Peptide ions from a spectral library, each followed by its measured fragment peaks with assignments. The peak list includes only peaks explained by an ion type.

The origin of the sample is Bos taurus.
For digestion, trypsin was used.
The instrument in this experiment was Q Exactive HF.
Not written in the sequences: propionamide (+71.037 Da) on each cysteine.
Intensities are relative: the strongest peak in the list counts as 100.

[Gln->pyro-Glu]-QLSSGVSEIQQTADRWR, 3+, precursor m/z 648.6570
> mz 695.345 abund 100 y11^2
> mz 773.390 abund 54 y13^2
> mz 816.908 abund 21 y14^2
> mz 744.880 abund 20 y12^2
> mz 438.197 abund 19 b5-H2O
> mz 587.306 abund 14 y9^2
> mz 312.154 abund 14 b3
> mz 197.128 abund 11 a2
> mz 807.903 abund 11 y14-H2O^2
> mz 212.103 abund 11 internal-QT-H2O
> mz 517.297 abund 9 y3
> mz 652.326 abund 9 y10^2 M+1
> mz 651.829 abund 8 y10^2
> mz 381.175 abund 8 b4-H2O
> mz 860.928 abund 8 y15^2 M+1
> mz 215.139 abund 7 internal-EI-CO
> mz 243.133 abund 6 internal-EI
> mz 686.338 abund 6 y5-NH3
> mz 225.123 abund 6 b2
> mz 175.118 abund 6 y1
> mz 147.076 abund 6 internal-SS-CO
> mz 860.425 abund 5 y15^2
> mz 201.123 abund 5 internal-LS
> mz 456.212 abund 5 b5
> mz 230.114 abund 5 internal-QT
> mz 530.764 abund 4 y8^2
> mz 157.060 abund 4 internal-SS-H2O
> mz 173.129 abund 4 internal-LS-CO
> mz 175.071 abund 3 internal-SS
> mz 284.159 abund 3 a3
ID confidence: very strong, 99%

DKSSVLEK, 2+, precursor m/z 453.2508
> mz 129.102 abund 100 y1-H2O
> mz 662.373 abund 51 y6
> mz 226.119 abund 34 b2-H2O
> mz 147.113 abund 30 y1
> mz 84.081 abund 27 imm(K-NH3)
> mz 395.737 abund 23 y7^2
> mz 244.129 abund 16 b2
> mz 86.097 abund 14 imm(L/I)
> mz 130.087 abund 13 y1-NH3
> mz 444.246 abund 13 p-H2O^2
> mz 387.227 abund 12 y7-NH3^2
> mz 258.145 abund 12 y2-H2O
> mz 575.342 abund 12 y5
> mz 389.238 abund 11 y3
> mz 276.154 abund 10 y2
> mz 274.139 abund 6 internal-SSV
> mz 72.081 abund 6 imm(V)
> mz 102.055 abund 5 imm(E)
> mz 256.129 abund 5 internal-SSV-H2O
> mz 243.134 abund 4 internal-LE
> mz 227.102 abund 4 b2-NH3
> mz 644.356 abund 4 y6-H2O
> mz 517.262 abund 3 b5
> mz 313.150 abund 3 b3-H2O
> mz 630.341 abund 3 b6
> mz 499.248 abund 3 b5-H2O
> mz 307.162 abund 3 b6-NH3^2
ID confidence: very strong, 99%

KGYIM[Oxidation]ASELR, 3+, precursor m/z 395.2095
> mz 84.081 abund 100 imm(K-NH3)
> mz 462.271 abund 91 b4
> mz 288.203 abund 67 y2
> mz 86.097 abund 61 imm(L/I)
> mz 575.310 abund 58 y5
> mz 504.276 abund 49 y4
> mz 175.119 abund 41 y1
> mz 417.247 abund 26 y3
> mz 136.076 abund 24 imm(Y)
> mz 84.045 abund 15 imm(E-H2O)
> mz 545.305 abund 15 b5-CH4SO
ID confidence: very strong, 99%

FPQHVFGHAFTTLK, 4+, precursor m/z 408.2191
> mz 120.081 abund 100 imm(F)
> mz 147.113 abund 15 y1
> mz 129.103 abund 12 y1-H2O
> mz 130.086 abund 10 y1-NH3
> mz 226.118 abund 8 internal-PQ
> mz 494.934 abund 7 y13^3
> mz 680.399 abund 7 y6
> mz 209.140 abund 6 internal-HV-CO
> mz 237.134 abund 5 internal-HV
> mz 629.341 abund 5 y11^2
> mz 1021.536 abund 5 y9
> mz 511.259 abund 4 b9^2
> mz 363.177 abund 4 internal-PQH
> mz 609.364 abund 4 y5
> mz 560.811 abund 3 y10^2
> mz 462.299 abund 3 y4
> mz 198.125 abund 3 internal-PQ-CO
> mz 260.197 abund 2 y2
> mz 475.733 abund 2 b8^2
ID confidence: very strong, 99%

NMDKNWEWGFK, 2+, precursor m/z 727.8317
> mz 129.102 abund 100 y1-H2O
> mz 147.113 abund 61 y1
> mz 537.286 abund 52 y4
> mz 120.081 abund 50 imm(F)
> mz 351.203 abund 34 y3
> mz 966.443 abund 34 y7
> mz 218.095 abund 33 a2
> mz 130.087 abund 30 y1-NH3
> mz 852.402 abund 30 y6
> mz 1209.570 abund 26 y9
> mz 246.091 abund 24 b2
> mz 159.092 abund 23 imm(W)
> mz 666.327 abund 19 y5
> mz 605.293 abund 19 y9^2
> mz 294.180 abund 16 y2
> mz 719.329 abund 14 p-NH3^2
> mz 670.813 abund 14 y10^2
> mz 244.130 abund 13 internal-DK
> mz 102.055 abund 11 imm(E)
> mz 547.775 abund 10 y8^2
> mz 229.064 abund 10 b2-NH3
> mz 1094.526 abund 9 y8
> mz 586.239 abund 9 b5-NH3
> mz 648.318 abund 8 y5-H2O
ID confidence: very strong, 99%